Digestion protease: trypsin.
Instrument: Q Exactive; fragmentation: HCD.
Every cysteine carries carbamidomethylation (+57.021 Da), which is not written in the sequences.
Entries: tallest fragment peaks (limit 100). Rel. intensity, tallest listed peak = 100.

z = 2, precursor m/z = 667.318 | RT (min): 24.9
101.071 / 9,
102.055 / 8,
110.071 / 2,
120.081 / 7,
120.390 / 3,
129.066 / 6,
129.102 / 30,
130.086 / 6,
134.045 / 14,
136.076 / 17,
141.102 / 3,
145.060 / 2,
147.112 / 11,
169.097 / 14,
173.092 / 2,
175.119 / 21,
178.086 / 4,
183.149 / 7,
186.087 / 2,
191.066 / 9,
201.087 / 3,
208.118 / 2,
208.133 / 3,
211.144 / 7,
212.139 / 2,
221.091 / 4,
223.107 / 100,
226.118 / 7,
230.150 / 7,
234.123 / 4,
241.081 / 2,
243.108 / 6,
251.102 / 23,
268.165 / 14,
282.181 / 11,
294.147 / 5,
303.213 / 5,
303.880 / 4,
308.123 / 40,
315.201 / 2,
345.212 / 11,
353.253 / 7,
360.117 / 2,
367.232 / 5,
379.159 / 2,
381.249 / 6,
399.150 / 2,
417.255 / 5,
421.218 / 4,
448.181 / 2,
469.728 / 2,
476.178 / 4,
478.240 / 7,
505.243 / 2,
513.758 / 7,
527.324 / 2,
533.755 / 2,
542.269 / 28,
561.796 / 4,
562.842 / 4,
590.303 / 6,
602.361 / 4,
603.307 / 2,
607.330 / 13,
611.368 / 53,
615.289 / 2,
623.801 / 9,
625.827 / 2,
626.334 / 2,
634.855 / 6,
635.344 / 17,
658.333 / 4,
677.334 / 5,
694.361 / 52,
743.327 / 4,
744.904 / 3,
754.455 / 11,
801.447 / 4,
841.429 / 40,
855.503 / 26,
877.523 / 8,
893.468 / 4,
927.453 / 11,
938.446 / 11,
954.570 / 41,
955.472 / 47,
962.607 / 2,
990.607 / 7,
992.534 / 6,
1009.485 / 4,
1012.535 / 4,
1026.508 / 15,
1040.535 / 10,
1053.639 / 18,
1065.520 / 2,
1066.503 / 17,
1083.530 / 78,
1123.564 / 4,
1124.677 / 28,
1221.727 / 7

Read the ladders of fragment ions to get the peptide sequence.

The neutral mass is 1332.621 Da for the 2+ precursor at m/z 667.318.

y ladder, starting at 19.018 for water plus a proton, read from the C-terminus:
y1 175.119: +156.101 = R
y2 303.213: +128.094 = K
y3 417.255: +114.042 = N
y4 607.330: +190.075 = W(+3.99)
y5 694.361: +87.031 = S
y6 841.429: +147.068 = F
y7 955.472: +114.043 = N
y8 1026.508: +71.036 = A
y9 1083.530: +57.022 = G
Going from the last y ion to the whole peptide (MH+): 250.10 = a gap that may be S + Y (this step gives no order)

Reading from the N-terminal end, the b series starts at a proton (1.007):
b2 251.102: +250.095 = a gap that may be S + Y (this step gives no order)
b3 308.123: +57.021 = G
b4 379.159: +71.036 = A

That gives <250.095>GANFSW[Trp->Kynurenin]NKR; these steps do not settle the rest.

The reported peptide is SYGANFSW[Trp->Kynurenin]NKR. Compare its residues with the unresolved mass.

- SY: calculated 250.095, observed 250.095
The whole peptide comes to 1332.621 Da, against 1332.621 measured.

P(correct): 0.90
Annotated peaks: 175.119 = y(1) | 303.213 = y(2) | 417.255 = y(3) | 607.330 = y(4) | 694.361 = y(5) | 841.429 = y(6) | 421.218 = y(6) 2+ | 955.472 = y(7) | 478.240 = y(7) 2+ | 1026.508 = y(8) | 513.758 = y(8) 2+ | 1083.530 = y(9) | 542.269 = y(9) 2+ | 623.801 = y(10) 2+ | 251.102 = b(2) | 308.123 = b(3) | 379.159 = b(4) | 590.303 = y(4)-NH3 | 677.334 = y(5)-NH3 | 938.446 = y(7)-NH3 | 469.728 = y(7)-NH3 2+ | 1009.485 = y(8)-NH3 | 505.243 = y(8)-NH3 2+ | 1065.520 = y(9)-H2O | 1066.503 = y(9)-NH3 | 533.755 = y(9)-NH3 2+ | 615.289 = y(10)-NH3 2+ | 476.178 = b(5)-NH3 | 223.107 = a(2) | 101.071 = int GA-CO | 129.066 = int GA | 186.087 = int AN | 221.091 = int YG | 243.108 = int GAN | 120.081 = imm F | 136.076 = imm Y